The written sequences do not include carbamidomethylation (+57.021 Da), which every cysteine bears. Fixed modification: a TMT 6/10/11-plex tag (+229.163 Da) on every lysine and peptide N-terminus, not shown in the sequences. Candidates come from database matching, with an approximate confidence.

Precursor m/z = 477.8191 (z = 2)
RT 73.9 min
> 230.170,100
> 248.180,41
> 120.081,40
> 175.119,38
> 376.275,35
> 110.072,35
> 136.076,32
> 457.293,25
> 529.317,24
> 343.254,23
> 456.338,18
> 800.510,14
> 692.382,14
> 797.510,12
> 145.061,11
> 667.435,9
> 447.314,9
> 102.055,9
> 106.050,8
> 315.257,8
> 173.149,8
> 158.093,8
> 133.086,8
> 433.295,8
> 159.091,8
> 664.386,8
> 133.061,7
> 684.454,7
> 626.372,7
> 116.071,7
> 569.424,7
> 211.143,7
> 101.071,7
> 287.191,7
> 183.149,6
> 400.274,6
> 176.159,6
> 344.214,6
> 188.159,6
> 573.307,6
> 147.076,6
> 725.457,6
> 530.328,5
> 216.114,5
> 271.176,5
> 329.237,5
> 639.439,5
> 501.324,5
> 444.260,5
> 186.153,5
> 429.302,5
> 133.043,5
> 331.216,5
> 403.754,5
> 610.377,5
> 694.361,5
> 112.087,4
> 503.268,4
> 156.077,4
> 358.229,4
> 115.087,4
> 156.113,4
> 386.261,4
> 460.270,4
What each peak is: y1 (175.119), b1 (287.191), b2 (344.214), b3 (457.293), b5 (667.435), y1-NH3 (158.093), y2-NH3 (271.176), a3 (429.302), a5 (639.439), Imm-R-NH3 (112.087), tag ion (230.170)
Hits:
  GGLPILR	speculative
Precursor neutral mass: 953.624 Da

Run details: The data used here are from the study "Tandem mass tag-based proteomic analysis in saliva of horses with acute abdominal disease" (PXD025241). Biological source: Equus caballus. Sample conditions: material: saliva; mixed conditions: acute abdominal disease and healthy horses with pooled internal standard. Digestion was done with trypsin. Recorded on Q Exactive Plus.